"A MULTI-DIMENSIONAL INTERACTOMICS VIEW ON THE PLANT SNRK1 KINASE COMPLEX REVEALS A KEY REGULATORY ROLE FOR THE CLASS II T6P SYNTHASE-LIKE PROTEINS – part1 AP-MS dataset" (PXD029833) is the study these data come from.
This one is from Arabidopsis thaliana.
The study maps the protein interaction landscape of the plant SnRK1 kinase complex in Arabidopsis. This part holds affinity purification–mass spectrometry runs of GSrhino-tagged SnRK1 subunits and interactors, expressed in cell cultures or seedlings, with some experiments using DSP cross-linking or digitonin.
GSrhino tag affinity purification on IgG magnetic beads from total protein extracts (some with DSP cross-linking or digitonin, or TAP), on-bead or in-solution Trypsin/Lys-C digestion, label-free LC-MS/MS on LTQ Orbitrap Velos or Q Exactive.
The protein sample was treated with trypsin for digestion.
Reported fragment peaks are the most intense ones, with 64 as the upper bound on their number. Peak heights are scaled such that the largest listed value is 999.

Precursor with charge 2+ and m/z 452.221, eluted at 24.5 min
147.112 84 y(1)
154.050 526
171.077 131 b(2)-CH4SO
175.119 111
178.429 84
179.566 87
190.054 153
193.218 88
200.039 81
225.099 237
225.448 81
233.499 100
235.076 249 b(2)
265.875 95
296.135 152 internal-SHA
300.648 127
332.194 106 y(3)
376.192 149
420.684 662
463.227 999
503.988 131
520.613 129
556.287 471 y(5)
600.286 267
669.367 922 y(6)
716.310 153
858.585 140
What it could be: {"SM(ox)ISHANK": "high"}
Mods: oxidation on M2 | Share of listed intensity explained: 32% | Bond coverage: 4 of 7 | Precursor neutral mass: 902.427 Da